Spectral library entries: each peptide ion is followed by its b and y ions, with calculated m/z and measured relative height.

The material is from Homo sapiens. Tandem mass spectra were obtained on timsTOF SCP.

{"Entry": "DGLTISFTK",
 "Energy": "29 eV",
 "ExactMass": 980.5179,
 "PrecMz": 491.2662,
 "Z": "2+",
 "mz": [248.160, 286.140, 395.229, 482.261, 595.345, 696.393, 809.477, 866.498],
 "intensity": [45, 42, 62, 47, 42, 100, 23, 33],
 "annotation": ["y2+", "b3+", "y3+", "y4+", "y5+", "y6+", "y7+", "y8+"]}

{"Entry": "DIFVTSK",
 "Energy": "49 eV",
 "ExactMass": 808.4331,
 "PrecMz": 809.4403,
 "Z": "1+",
 "mz": [234.145, 335.193, 376.187, 434.261, 475.255, 576.303, 581.329, 694.413],
 "intensity": [79, 81, 73, 86, 100, 84, 64, 38],
 "annotation": ["y2+", "y3+", "b3+", "y4+", "b4+", "b5+", "y5+", "y6+"]}

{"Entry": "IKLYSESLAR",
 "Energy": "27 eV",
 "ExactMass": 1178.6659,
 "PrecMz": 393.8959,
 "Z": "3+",
 "mz": [359.240, 446.272, 575.315, 605.366, 662.347, 825.410],
 "intensity": [78, 56, 93, 86, 100, 22],
 "annotation": ["y3+", "y4+", "y5+", "b5+", "y6+", "y7+"]}

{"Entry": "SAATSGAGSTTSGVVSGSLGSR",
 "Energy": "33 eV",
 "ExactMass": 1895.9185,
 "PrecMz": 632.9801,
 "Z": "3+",
 "mz": [319.172, 331.161, 459.754, 519.289, 546.252, 576.310, 603.273, 663.342, 762.410, 791.353, 918.500, 979.433, 1005.532, 1135.523],
 "intensity": [57, 48, 13, 40, 16, 100, 39, 75, 45, 26, 49, 18, 62, 30],
 "annotation": ["y3+", "b4+", "y10++", "y5+", "b7+", "y6+", "b8+", "y7+", "y8+", "b10+", "y10+", "b12+", "y11+", "b14+"]}

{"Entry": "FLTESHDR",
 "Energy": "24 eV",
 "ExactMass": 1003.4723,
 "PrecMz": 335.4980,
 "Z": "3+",
 "mz": [214.106, 290.146, 372.667, 427.205, 514.237, 643.279, 744.327],
 "intensity": [38, 43, 39, 46, 100, 30, 81],
 "annotation": ["y3++", "y2+", "y6++", "y3+", "y4+", "y5+", "y6+"]}

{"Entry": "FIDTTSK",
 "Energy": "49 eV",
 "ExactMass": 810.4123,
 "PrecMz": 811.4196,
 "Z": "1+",
 "mz": [261.160, 335.193, 376.187, 436.240, 477.234, 551.267, 578.282, 664.351, 665.314],
 "intensity": [73, 47, 58, 66, 100, 57, 53, 70, 44],
 "annotation": ["b2+", "y3+", "b3+", "y4+", "b4+", "y5+", "b5+", "y6+", "b6+"]}

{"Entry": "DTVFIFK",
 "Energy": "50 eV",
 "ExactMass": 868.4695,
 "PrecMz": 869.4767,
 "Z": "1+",
 "mz": [316.150, 407.265, 463.219, 554.334, 576.303, 653.402, 754.450],
 "intensity": [43, 24, 47, 100, 82, 26, 40],
 "annotation": ["b3+", "y3+", "b4+", "y4+", "b5+", "y5+", "y6+"]}

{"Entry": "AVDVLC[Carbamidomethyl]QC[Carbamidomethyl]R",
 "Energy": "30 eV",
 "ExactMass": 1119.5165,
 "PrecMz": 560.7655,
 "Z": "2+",
 "mz": [286.140, 335.150, 385.208, 463.208, 623.239, 736.323, 835.391, 950.418],
 "intensity": [61, 63, 29, 34, 100, 82, 42, 55],
 "annotation": ["b3+", "y2+", "b4+", "y3+", "y4+", "y5+", "y6+", "y7+"]}

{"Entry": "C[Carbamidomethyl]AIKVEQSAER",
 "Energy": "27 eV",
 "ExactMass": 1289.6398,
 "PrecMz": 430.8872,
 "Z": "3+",
 "mz": [304.162, 345.159, 375.199, 462.231, 473.751, 530.293, 565.812, 572.323, 590.289, 719.332, 818.400, 946.495],
 "intensity": [64, 51, 64, 32, 82, 44, 13, 22, 93, 100, 58, 44],
 "annotation": ["y2+", "b3+", "y3+", "y4+", "y8++", "y9++", "y10++", "b5+", "y5+", "y6+", "y7+", "y8+"]}